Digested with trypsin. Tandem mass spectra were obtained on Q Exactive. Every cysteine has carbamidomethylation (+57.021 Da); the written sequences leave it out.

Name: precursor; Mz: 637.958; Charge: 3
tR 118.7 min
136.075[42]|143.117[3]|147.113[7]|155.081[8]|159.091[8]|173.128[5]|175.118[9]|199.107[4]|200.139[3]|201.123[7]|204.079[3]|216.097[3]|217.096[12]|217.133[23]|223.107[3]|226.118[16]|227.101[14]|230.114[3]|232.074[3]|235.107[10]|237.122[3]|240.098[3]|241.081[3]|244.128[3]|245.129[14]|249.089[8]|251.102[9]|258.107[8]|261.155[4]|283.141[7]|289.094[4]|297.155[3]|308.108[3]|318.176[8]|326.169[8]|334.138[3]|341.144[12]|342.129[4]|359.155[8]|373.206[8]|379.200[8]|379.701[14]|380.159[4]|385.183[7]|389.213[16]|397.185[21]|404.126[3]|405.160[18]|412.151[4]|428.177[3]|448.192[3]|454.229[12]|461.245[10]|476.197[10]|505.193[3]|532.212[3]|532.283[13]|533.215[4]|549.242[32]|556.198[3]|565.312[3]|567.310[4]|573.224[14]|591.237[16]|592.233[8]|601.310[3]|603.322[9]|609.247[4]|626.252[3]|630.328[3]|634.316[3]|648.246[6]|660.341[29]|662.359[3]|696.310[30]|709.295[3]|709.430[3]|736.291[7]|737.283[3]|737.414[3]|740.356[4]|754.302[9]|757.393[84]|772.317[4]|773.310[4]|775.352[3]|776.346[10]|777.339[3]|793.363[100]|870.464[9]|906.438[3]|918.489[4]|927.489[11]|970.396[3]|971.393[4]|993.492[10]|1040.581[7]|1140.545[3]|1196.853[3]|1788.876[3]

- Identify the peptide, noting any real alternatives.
  QETYSYFSLPFCAGNK
ID confidence: near certain
Other contenders: n/a

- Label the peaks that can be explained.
  147.11 (y1 +K); 261.16 (y2 +N); 318.18 (y3 +G); 389.21 (y4 +A); 549.24 (y5 +C); 696.31 (y6 +F); 793.36 (y7 +P); 397.19 (y7++); 906.44 (y8 +L); 1140.55 (y10 +FS); 258.11 (b2 +QE); 359.16 (b3 +T); 609.25 (b5 +YS); 772.32 (b6 +Y); 244.13 (y2-NH3); 532.21 (y5-NH3); 240.10 (b2-H2O); 241.08 (b2-NH3); 341.14 (b3-H2O); 342.13 (b3-NH3); 505.19 (b4-NH3); 591.24 (b5-H2O); 754.30 (b6-H2O); 230.11 (a2); 173.13 (int SL-CO); 201.12 (int SL); 204.08 (int CA-CO); 217.10 (int FS-H2O); 217.13 (int PF-CO); 223.11 (int YS-CO); 232.07 (int CA); 235.11 (int FS); 245.13 (int PF); 251.10 (int YS); 289.09 (int CAG); 308.11 (int FC); 405.16 (int PFC); 476.20 (int PFCA); 533.22 (int PFCAG); 136.08 (Imm-Y)
Looks chimeric with: VGFPEVQIGILPGAAGTQR (3+, m/z 637.35): 175.12 (y1); 461.25 (y4); 532.28 (y5); 603.32 (y6); 660.34 (y7); 757.39 (y8); 870.46 (b8); 927.49 (b9); 1040.58 (y11)